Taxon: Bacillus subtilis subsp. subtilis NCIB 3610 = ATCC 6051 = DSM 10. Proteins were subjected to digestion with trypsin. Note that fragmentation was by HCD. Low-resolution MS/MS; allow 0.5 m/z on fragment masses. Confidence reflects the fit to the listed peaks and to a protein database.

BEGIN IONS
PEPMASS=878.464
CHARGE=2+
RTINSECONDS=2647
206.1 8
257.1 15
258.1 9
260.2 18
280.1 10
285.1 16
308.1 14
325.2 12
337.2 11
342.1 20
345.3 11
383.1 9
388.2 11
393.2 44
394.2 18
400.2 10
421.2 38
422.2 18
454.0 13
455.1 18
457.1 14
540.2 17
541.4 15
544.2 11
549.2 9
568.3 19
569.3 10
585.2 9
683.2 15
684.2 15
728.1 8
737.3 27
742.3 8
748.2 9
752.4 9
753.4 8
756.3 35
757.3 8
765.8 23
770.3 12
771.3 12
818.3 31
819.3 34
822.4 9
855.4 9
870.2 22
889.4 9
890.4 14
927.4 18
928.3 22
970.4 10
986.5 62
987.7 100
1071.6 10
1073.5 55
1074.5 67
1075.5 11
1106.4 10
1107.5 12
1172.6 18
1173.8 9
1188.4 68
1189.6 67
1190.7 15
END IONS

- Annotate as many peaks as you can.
  345.3	y3
549.2	y5
818.3	y8
889.4	y9
986.5	y10
1073.5	y11
1188.4	y12
421.2	b4
568.3	b5
683.2	b6
770.3	b7
1106.4	b11
756.3	y15-H2O²⁺
752.4	b7-H2O
393.2	a4
540.2	a5
742.3	a7

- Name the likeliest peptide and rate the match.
  LLGHFDSPAPATGFGLR (99%)

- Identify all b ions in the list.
  b4, b5, b6, b7 and b11.

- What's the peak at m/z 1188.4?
  m/z 1188.4 represents y12, namely the last 12 residues (DSPAPATGFGLR), charge 1+.

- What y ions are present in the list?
  y3, y5, y8, y9, y10, y11 and y12.